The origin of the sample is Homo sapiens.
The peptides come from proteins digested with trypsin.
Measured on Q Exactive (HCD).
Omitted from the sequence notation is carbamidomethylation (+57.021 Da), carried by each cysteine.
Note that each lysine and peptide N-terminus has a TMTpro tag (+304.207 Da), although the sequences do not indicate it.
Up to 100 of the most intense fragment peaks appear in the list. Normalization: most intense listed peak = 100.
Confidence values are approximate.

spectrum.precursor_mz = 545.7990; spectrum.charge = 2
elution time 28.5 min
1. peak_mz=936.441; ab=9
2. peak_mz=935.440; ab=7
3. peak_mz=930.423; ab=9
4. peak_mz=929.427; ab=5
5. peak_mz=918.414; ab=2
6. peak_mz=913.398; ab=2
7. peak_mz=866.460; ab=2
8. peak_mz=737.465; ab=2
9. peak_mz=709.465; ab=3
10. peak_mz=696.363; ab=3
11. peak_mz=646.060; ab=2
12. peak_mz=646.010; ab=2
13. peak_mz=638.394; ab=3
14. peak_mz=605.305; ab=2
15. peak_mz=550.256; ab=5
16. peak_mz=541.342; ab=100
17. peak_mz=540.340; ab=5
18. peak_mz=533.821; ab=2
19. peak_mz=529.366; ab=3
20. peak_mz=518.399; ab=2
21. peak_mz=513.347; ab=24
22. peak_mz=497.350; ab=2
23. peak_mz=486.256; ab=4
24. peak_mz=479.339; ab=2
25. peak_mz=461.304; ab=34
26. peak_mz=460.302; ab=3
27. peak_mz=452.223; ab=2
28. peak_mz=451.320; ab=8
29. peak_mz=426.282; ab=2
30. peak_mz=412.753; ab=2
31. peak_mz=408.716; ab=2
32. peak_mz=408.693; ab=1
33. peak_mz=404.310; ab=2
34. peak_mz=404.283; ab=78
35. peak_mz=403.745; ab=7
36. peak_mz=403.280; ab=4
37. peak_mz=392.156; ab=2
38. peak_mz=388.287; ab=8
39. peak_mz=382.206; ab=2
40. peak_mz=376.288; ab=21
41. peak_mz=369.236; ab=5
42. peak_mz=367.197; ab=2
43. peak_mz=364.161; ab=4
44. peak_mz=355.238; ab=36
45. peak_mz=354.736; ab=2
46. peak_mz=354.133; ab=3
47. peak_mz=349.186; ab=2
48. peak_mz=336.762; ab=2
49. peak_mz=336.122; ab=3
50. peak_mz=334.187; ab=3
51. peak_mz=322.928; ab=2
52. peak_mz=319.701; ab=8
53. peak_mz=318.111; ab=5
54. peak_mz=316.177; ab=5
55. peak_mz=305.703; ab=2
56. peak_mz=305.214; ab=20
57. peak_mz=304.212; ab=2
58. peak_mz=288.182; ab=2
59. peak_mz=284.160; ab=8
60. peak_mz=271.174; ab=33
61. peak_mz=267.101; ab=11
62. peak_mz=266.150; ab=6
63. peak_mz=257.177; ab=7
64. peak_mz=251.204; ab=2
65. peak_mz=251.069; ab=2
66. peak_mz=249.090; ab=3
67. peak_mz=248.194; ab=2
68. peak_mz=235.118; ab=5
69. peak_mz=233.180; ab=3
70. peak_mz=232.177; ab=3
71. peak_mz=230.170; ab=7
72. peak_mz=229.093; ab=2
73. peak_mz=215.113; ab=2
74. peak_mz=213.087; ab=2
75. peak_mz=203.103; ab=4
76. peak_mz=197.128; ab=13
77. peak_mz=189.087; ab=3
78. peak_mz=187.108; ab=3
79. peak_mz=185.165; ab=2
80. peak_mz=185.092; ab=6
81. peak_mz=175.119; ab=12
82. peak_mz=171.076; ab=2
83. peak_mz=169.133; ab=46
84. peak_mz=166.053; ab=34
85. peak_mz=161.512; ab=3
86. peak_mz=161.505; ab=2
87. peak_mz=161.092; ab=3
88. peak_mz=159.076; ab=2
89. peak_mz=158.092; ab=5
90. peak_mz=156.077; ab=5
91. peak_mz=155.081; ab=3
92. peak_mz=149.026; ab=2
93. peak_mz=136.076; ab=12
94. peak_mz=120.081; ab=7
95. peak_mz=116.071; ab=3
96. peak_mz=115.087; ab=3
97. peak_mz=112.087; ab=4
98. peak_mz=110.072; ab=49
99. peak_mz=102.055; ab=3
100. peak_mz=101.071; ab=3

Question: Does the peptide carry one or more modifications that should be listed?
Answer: Yes. To report: oxidation on M7.

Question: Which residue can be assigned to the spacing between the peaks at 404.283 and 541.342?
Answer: The spacing comes out at 137.059. That corresponds to histidine (H), residue mass 137.059.

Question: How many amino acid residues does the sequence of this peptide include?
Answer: It contains 7 residues.

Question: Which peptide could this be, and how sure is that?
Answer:
  VHPVSTM(+15.99)	confident

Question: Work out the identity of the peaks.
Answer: 166.053 [y(1)]; 267.101 [y(2)]; 354.133 [y(3)]; 550.256 [y(5)]; 404.283 [b(1)]; 541.342 [b(2)]; 638.394 [b(3)]; 737.465 [b(4)]; 369.236 [b(4)^2]; 412.753 [b(5)^2]; 102.055 [y(1)-64]; 203.103 [y(2)-64]; 249.090 [y(2)-18]; 336.122 [y(3)-18]; 486.256 [y(5)-64]; 403.745 [b(5)-18^2]; 376.288 [a(1)]; 513.347 [a(2)]; 709.465 [a(4)]; 161.092 [int(ST-28)]; 169.133 [int(PV-28)]; 171.076 [int(ST-18)]; 187.108 [int(VS)]; 189.087 [int(ST)]; 197.128 [int(PV)]; 235.118 [int(HP)]; 266.150 [int(PVS-18)]; 284.160 [int(PVS)]; 334.187 [int(HPV)]; 110.072 [imm(H)]; 305.214 [intact tag]

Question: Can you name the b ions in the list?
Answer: b1, b2, b3, b4 and b5.